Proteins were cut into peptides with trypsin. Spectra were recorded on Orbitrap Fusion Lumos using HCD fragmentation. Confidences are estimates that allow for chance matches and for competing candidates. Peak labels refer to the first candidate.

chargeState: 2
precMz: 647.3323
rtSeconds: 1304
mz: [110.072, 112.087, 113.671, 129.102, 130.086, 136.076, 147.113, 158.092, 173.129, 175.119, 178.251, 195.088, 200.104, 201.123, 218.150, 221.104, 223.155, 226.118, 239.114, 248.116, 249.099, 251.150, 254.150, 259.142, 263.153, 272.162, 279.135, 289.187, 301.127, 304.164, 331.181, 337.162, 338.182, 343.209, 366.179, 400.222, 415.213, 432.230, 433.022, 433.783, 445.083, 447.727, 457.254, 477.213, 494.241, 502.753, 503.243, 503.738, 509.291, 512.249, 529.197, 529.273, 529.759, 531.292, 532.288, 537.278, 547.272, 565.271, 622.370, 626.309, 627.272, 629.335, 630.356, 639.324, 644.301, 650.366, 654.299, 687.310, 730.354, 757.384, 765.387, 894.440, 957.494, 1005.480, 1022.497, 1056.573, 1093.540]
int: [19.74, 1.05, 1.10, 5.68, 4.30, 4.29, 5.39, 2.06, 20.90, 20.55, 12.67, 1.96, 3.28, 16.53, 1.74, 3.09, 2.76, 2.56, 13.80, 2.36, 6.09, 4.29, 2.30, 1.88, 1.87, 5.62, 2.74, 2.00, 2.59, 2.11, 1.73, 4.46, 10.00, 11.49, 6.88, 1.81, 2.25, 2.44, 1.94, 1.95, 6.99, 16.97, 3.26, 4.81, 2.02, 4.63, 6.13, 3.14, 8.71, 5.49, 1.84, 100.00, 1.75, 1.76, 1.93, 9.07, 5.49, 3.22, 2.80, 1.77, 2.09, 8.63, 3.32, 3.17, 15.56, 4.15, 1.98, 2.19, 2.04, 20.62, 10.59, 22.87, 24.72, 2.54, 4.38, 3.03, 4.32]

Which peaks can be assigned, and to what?
- y1, 175.119
- y2, 304.164
- y4, 529.273
- y5, 644.301
- y6, 757.384
- y7, 894.440
- y7 2+, 447.727
- y8, 1022.497
- y9, 1093.540
- y9 2+, 547.272
- b2, 201.123
- b3, 272.162
- b4, 400.222
- b5, 537.278
- b6, 650.366
- b7, 765.387
- y1-NH3, 158.092
- y4-NH3, 512.249
- y5-NH3, 627.272
- y8-NH3, 1005.480
- y8-H2O 2+, 502.753
- y8-NH3 2+, 503.243
- b3-H2O, 254.150
- a2, 173.129
- a6, 622.370
- internal-AQ, 200.104
- internal-HI-CO, 223.155
- internal-PQ, 226.118
- internal-HI, 251.150
- internal-AQH, 337.162
- internal-HID, 366.179
- imm H, 110.072
- imm R-NH3, 112.087

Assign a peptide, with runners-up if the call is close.
SLAQHIDPQER
P(correct): 99%

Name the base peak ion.
The ion y4 gives the peak at m/z 529.273; it corresponds to the last 4 residues (PQER), charge 1+.

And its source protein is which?
Type II secretion system protein E (Moth_0324, Q2RLN1), residues 240 to 250; number of other genes with the same peptide: 1.